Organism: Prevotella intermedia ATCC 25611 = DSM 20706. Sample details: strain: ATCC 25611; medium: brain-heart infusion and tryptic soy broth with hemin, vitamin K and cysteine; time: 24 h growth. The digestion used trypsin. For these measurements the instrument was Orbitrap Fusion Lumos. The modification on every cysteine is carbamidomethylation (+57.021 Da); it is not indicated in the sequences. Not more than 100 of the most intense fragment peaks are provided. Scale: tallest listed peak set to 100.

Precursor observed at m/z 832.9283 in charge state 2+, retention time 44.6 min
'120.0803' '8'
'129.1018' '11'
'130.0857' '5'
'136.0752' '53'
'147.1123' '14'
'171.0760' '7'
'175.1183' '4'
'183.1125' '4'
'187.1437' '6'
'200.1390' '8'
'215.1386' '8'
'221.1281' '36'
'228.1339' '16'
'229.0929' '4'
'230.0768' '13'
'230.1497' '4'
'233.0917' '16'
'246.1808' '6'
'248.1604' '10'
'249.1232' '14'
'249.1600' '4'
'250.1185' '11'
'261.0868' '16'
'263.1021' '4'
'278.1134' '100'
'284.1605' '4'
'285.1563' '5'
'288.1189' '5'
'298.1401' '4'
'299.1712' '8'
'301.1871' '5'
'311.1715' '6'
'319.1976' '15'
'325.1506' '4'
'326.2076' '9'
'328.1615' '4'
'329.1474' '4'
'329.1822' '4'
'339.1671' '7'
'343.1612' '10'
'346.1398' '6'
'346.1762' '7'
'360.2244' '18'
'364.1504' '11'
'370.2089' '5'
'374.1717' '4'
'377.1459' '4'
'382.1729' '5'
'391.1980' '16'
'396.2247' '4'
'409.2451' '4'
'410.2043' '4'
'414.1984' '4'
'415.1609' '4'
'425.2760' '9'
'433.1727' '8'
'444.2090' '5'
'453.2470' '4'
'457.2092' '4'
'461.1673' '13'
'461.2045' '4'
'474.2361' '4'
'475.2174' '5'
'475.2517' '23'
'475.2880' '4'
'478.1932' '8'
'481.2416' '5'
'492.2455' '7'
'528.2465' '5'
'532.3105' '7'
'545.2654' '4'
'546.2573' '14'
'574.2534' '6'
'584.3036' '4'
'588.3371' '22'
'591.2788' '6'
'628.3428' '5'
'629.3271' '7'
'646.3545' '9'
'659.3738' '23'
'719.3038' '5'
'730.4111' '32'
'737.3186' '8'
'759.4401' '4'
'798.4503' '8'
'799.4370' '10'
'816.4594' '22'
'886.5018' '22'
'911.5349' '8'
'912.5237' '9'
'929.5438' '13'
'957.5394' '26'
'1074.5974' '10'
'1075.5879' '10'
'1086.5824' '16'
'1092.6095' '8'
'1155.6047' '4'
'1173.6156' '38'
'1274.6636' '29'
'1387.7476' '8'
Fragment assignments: 147.1123 [y1 +K] | 246.1808 [y2 +V] | 360.2244 [y3 +N] | 475.2517 [y4 +D] | 588.3371 [y5 +L] | 659.3738 [y6 +A] | 730.4111 [y7 +A] | 886.5018 [y8 +K(+27.99)] | 957.5394 [y9 +A] | 1086.5824 [y10 +E] | 1173.6156 [y11 +S] | 1274.6636 [y12 +T] | 1387.7476 [y13 +L] | 278.1134 [b2 +YN] | 391.1980 [b3 +L] | 492.2455 [b4 +T] | 129.1018 [y1-H2O] | 130.0857 [y1-NH3] | 1155.6047 [y11-H2O] | 629.3271 [y12-NH3^2+] | 261.0868 [b2-NH3] | 374.1717 [b3-NH3] | 474.2361 [b4-H2O] | 475.2174 [b4-NH3] | 250.1185 [a2] | 187.1437 [LT-CO internal] | 200.1390 [NL-CO internal] | 215.1386 [LT internal] | 228.1339 [NL internal] | 230.0768 [DN internal] | 288.1189 [SEA internal] | 299.1712 [AK(+27.99)A internal] | 311.1715 [NLT-H2O internal] | 329.1474 [DNV internal] | 329.1822 [NLT internal] | 343.1612 [LDN internal] | 370.2089 [AK(+27.99)AA internal] | 414.1984 [ALDN internal] | 444.2090 [SEAK(+27.99) internal] | 136.0752 [imm Y]
Match: YNLTSEAK(+27.99)AALDNVK
ID confidence: 0.90
Modified residues: formylation on K8
Formula: C72H117N19O26
Monoisotopic mass: 1663.8417 Da
Share of listed intensity explained: 58%
Cleavages seen: 13 of 14
Neutral mass: 1663.842 Da
Stretches of unproven order: Y1-N2